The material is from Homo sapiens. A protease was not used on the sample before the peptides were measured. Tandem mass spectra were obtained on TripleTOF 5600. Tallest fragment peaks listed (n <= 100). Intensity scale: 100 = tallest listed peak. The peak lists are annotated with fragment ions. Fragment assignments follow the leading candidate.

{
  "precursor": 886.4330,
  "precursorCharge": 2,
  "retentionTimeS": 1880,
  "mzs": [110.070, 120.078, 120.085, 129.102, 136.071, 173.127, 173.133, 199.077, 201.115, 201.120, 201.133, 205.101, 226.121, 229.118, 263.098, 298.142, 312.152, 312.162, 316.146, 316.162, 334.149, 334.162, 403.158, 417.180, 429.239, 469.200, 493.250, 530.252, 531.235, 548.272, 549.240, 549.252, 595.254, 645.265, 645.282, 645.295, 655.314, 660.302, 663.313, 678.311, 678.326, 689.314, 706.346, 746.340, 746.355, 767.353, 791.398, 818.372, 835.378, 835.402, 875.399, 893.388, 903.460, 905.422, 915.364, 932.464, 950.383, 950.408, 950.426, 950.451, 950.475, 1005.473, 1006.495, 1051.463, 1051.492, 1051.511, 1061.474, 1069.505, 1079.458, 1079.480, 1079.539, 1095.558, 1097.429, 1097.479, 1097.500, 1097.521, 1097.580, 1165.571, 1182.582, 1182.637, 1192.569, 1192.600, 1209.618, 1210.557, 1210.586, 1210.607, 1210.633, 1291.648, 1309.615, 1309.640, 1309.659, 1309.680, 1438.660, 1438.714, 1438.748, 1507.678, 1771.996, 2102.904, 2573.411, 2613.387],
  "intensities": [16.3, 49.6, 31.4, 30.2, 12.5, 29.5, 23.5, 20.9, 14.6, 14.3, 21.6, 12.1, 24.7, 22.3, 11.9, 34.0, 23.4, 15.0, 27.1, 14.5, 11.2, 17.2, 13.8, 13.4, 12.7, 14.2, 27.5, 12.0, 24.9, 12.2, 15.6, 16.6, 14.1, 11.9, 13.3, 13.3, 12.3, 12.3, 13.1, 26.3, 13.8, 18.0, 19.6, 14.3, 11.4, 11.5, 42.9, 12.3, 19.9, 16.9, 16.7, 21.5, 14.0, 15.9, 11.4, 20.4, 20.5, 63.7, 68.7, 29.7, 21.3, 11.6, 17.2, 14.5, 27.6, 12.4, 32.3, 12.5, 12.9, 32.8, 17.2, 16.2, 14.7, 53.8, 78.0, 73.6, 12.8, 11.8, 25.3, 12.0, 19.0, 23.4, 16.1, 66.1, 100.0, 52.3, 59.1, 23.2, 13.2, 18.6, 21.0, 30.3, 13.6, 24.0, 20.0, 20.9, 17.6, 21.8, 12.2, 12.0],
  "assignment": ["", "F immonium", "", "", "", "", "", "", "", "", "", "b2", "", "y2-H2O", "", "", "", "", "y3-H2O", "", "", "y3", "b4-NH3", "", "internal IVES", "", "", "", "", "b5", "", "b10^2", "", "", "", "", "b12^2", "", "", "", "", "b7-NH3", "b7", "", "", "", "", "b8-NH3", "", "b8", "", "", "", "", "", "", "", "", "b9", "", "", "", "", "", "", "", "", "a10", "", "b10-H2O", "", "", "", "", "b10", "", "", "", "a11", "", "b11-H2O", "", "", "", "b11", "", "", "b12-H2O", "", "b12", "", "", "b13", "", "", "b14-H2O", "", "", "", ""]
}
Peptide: GFTNKGTEDFIVESLD (prob. 99%)
Molecular formula: C78H118N18O29; Monoisotopic mass: 1770.8312 Da; Mass error: +11.4 ppm; Share of listed intensity explained: 29%; Cleavages seen: 9 of 15; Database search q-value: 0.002; Organism: Homo sapiens